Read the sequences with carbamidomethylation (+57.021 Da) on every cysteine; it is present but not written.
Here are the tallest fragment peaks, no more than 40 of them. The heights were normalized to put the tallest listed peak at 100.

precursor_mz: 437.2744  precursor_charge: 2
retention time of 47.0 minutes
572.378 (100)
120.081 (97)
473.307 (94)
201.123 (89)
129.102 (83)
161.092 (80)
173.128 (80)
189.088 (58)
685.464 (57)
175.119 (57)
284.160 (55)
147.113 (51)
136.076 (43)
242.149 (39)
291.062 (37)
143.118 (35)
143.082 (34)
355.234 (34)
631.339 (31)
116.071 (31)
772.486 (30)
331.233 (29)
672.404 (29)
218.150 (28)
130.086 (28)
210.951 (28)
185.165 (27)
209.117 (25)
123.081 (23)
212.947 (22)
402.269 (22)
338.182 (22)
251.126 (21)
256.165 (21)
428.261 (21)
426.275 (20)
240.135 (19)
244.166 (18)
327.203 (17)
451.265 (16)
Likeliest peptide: TSLVAALAK
Est. probability: 0.99
Next best: none
Modified residues: none; Backbone bonds with an ion: 8 of 8; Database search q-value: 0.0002; Source protein: Midasin (Mdn1, A2ANY6); Residues: 1755-1763; Measured neutral mass: 872.534 Da; Order taken from the database: none
Peak labels: y6 (572.378), y5 (473.307), y2-NH3 (201.123), y1-H2O (129.102), a2 (161.092), b2 (189.088), y7 (685.464), b3-H2O (284.160), y1 (147.113), internal VAA (242.149), internal AA (143.082), internal LVAA (355.234), y8 (772.486), y3 (331.233), y2 (218.150), y1-NH3 (130.086), y4 (402.269), internal AAL (256.165), p-H2O 2+ (428.261), internal AALA (327.203)

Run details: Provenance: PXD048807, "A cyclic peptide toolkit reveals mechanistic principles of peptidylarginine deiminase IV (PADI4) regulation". The specimen is from Mus musculus. The peptides come from proteins digested with trypsin. Spectra were acquired by HCD fragmentation; the instrument was Q Exactive.